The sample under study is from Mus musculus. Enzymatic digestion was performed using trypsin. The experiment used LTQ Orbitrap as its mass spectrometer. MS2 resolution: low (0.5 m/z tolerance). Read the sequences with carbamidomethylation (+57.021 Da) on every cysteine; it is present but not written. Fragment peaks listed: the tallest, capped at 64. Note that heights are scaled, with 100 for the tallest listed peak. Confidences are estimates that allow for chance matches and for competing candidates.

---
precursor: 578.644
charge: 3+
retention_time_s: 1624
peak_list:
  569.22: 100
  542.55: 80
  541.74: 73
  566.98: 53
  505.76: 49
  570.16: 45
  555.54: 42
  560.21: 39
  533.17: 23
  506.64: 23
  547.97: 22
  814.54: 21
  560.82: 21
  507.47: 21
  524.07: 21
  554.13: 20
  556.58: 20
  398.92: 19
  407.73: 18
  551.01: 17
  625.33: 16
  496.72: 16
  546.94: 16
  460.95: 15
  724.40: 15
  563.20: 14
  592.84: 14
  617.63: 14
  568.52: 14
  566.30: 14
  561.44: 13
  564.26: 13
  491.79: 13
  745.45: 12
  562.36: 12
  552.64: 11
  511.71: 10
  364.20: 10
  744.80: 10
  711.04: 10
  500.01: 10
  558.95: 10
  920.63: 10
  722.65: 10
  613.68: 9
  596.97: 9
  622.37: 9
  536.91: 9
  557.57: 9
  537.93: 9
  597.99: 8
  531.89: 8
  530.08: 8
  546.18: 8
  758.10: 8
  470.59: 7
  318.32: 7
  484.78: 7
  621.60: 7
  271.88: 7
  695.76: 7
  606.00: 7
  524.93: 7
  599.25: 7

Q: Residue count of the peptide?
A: Residue count: 15.

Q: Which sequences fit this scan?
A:
#1 R(+6.02)ELHGQSPVVTPCNK(+6.02) (0.98)

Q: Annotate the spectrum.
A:
625.33 y5
724.40 y6 +V
920.63 y8 +PV
460.95 y8++
568.52 y10++ +QS
542.55 b4
271.88 b4++
599.25 b5 +G
364.20 b6++ +Q
814.54 b7 +S
407.73 b7++
505.76 b9++ +PV
555.54 b10++ +V
606.00 b11++ +T
596.97 y11++ or b11-H2O++